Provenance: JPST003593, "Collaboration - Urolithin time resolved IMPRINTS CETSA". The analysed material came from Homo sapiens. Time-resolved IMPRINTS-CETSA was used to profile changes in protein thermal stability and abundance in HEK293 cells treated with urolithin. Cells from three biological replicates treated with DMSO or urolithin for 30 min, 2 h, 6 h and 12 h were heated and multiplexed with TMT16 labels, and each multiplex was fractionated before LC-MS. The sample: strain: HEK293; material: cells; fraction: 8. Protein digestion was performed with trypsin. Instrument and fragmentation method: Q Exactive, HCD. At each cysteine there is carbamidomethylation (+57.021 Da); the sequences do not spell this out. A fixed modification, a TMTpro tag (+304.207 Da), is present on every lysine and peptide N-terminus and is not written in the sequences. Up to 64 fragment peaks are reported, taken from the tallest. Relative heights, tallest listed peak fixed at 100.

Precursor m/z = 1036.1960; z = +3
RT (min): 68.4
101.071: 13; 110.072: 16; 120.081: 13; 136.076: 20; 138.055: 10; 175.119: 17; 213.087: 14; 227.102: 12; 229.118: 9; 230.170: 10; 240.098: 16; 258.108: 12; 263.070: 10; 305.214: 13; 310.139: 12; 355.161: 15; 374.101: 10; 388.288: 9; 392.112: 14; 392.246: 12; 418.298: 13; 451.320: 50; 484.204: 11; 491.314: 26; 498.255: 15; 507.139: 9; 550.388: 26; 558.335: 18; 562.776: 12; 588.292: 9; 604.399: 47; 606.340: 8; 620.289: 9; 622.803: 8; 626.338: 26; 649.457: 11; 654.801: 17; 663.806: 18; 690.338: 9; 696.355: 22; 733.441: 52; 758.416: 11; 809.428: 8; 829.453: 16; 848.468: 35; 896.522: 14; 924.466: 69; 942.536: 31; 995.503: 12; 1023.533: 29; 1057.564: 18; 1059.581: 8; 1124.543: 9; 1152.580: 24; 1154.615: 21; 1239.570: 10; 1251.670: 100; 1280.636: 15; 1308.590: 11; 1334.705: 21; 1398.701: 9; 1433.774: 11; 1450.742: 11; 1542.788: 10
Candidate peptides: {"SVLEDM[Oxidation]EDSVLAVM[Oxidation]PPDIAAEAQALR": "confident"}
Chemical formula: C126[13C]7H221N31[15N]2O47S2
Mass error: +4.1 ppm
Share of listed intensity explained: 53%
Backbone bonds with an ion: 17 of 25
Protein match: E3 ubiquitin-protein ligase HUWE1 (HUWE1, Q7Z6Z7)
Protein's organism: Homo sapiens
Precursor neutral mass: 3105.566 Da
Explained peaks: 101.071 (imm(Q)); 175.119 (y1); 213.087 (int. PD); 229.118 (int. DI); 263.070 (int. DM[Oxidation]); 305.214 (tag ion); 310.139 (int. PPD); 374.101 (int. EDM[Oxidation]-H2O); 392.112 (int. EDM[Oxidation]); 392.246 (b1); 491.314 (b2); 507.139 (int. DM[Oxidation]ED); 558.335 (y5); 604.399 (b3); 626.338 (y12²⁺); 733.441 (b4); 758.416 (y7); 829.453 (y8); 848.468 (b5); 942.536 (y9); 995.503 (b6); 1057.564 (y10); 1124.543 (b7); 1154.615 (y11); 1239.570 (b8); 1251.670 (y12); 1308.590 (b9-H2O); 1334.705 (y13-CH4SO); 1398.701 (y13); 1433.774 (y14-CH4SO)